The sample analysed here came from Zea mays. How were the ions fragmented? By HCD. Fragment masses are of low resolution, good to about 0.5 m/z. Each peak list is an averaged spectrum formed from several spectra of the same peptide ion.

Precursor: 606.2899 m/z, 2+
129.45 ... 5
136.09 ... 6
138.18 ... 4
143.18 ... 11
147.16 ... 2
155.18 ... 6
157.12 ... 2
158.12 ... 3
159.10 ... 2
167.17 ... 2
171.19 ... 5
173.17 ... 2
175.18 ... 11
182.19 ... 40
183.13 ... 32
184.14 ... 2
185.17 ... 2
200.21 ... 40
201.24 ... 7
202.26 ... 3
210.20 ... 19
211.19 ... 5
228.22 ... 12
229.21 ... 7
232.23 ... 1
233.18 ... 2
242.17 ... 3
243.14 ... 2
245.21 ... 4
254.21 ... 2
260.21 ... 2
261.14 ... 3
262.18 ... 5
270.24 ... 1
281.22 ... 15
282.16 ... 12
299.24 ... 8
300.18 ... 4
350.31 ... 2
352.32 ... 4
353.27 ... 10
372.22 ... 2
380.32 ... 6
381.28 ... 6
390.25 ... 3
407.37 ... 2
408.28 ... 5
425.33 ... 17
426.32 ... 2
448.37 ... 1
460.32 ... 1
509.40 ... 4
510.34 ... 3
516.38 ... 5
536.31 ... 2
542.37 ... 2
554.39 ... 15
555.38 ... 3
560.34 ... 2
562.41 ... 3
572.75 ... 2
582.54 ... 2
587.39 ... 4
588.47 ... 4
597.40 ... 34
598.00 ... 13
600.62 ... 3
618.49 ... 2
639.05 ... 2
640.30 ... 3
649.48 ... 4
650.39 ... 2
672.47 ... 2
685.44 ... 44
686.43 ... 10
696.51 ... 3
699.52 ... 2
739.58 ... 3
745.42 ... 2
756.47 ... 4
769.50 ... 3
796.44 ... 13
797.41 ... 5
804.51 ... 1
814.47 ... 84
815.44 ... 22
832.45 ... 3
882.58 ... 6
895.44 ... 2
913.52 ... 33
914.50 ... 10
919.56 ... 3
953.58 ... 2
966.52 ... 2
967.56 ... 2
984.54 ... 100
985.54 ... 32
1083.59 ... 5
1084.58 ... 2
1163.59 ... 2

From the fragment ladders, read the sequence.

The precursor's neutral mass is 1210.565 Da, given m/z 606.2899 and charge 2+.

y ladder, read from the C-terminal end, beginning with water plus a proton (19.018):
y1 175.18: +156.16 = R
y2 262.18: +87.00 = S
y3 425.33: +163.15 = Y
y4 554.39: +129.06 = E
y5 685.44: +131.05 = M
y6 814.47: +129.03 = E
y7 913.52: +99.05 = V
y8 984.54: +71.02 = A
y9 1083.59: +99.05 = V
What remains between the final y ion and the whole peptide (MH+)? 127.98 = K/Q

b ions in order from the N-terminus, measured from a proton (1.007):
b2 228.22: +227.21 = a gap that may be A + R, or K/Q + V, or L/I + N (this step gives no order)
b3 299.24: +71.02 = A

Peptide matched to the spectrum: QVAVEMEYSR, computed mass 1210.565 Da. The steps do not tell K from Q, so the letters chosen there are not shown by the ladders.

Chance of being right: 99%
Assignments: Imm-Y 136.09; y1-NH3 158.12; y1 175.18; a2 200.21; b2-H2O 210.20; b2 228.22; y2-NH3 245.21; y2 262.18; b3-H2O 281.22; b3 299.24; b4-H2O 380.32; b4-NH3 381.28; y3 425.33; y3 isotope 426.32; b5-H2O 509.40; y4-H2O 536.31; y4 554.39; y4 isotope 555.38; prec-H2O++ 597.40; y5 685.44; y5 isotope 686.43; b7-H2O 769.50; y6-H2O 796.44; y6 814.47; y6 isotope 815.44; y7 913.52; y7 isotope 914.50; y8-H2O 966.52; y8 984.54; y8 isotope 985.54; y9 1083.59; y9 isotope 1084.58